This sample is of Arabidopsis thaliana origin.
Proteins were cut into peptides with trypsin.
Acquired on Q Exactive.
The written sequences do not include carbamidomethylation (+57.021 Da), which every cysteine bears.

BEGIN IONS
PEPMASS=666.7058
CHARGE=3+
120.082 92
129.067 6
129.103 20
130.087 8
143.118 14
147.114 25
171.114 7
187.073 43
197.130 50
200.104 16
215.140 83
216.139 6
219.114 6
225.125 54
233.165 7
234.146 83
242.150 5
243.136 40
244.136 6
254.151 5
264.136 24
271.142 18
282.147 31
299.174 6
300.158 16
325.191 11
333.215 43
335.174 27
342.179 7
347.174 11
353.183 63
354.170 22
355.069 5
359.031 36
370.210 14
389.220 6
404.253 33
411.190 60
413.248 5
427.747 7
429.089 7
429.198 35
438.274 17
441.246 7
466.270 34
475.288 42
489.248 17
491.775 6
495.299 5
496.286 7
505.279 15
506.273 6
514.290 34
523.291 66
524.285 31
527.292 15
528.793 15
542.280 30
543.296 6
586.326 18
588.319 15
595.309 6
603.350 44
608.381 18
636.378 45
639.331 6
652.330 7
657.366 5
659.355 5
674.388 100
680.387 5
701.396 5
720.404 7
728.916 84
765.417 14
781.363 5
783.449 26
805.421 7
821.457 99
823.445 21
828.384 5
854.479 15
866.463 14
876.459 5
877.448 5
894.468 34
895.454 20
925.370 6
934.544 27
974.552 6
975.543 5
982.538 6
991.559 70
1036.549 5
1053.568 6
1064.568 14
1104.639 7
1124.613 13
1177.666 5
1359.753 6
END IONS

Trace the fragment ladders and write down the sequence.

The precursor's neutral mass is 1997.096 Da, given m/z 666.7058 and charge 3+.

The y ions, taken from the C-terminus, build up from water plus a proton (19.018):
y1 147.114: +128.096 = K
y2 234.146: +87.032 = S
y3 333.215: +99.069 = V
y4 404.253: +71.038 = A
y5 475.288: +71.035 = A
y6 603.350: +128.062 = Q
y7 674.388: +71.038 = A
y8 821.457: +147.069 = F
y9 934.544: +113.087 = L/I
y10 991.559: +57.015 = G
y11 1104.639: +113.080 = L/I
y? 1359.753: +255.114 = an unread stretch
The gap from the last y ion to the whole peptide (MH+) is 638.35, which corresponds to an unread stretch

b series, read from the N-terminus, beginning at a proton (1.007):
b2 243.136: +242.129 = possibly E + L/I, or K + N (order not shown)
b? 429.198: +186.062 = possibly W, or A + D, or E + G (order not shown)
b? 542.280: +113.082 = L/I
b? 639.331: +97.051 = P
b? 894.468: +255.137 = an unread stretch
b? 1064.568: +170.100 = possibly A + V, or G + L/I (order not shown)
b? 1177.666: +113.098 = L/I

That gives <242.129><186.062>LP<255.137>LGLFAQAAVSK; these steps do not settle the rest. Mass does not tell L from I, so L stands for either.

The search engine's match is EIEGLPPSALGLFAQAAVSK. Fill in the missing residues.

242.129: EI, 242.127 by calculation
186.062: EG, 186.064 by calculation
255.137: PSA, 255.122 by calculation
Total: 1997.083 Da calculated, 1997.096 Da from the precursor.

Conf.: 99%
Identified fragments: 674.39 y7; 821.46 y8; 120.08 F immonium; 728.92 y15 2+; 234.15 y2; 215.14 a2; 991.56 y10; 523.29 internal PPSALG; 353.18 internal PPSA; 411.19 b4-H2O; 225.13 b2-H2O; 603.35 y6; 187.07 internal EG; 333.22 y3; 475.29 y5; 243.14 b2; 429.20 b4; 466.27 internal PPSAL; 894.47 b9; 514.29 a5; 404.25 y4; 282.15 internal PPS; 524.29 b5-H2O; 542.28 b5; 934.54 y9; 147.11 y1; 264.14 internal PPS-H2O; 354.17 b3-H2O; 129.10 y1-H2O; 271.14 internal AQA; 586.33 y6-NH3; 200.10 internal AQ; 300.16 internal IEG; 1064.57 b11; 866.46 a9; 370.21 internal QAAV; 143.12 internal GL-CO; 347.17 internal FAQ; 130.09 y1-NH3; 805.42 b8-H2O; 496.29 y10 2+; 171.11 internal GL; 720.40 y15-NH3 2+; 1104.64 y11; 342.18 internal AQAA; 974.55 y10-NH3; 639.33 b6; 1359.75 y14; 219.11 internal FA; 389.22 internal GLFA; 216.14 y2-H2O; 876.46 b9-H2O; 1177.67 b12; 680.39 y14 2+; 657.37 y7-NH3; 242.15 internal ALG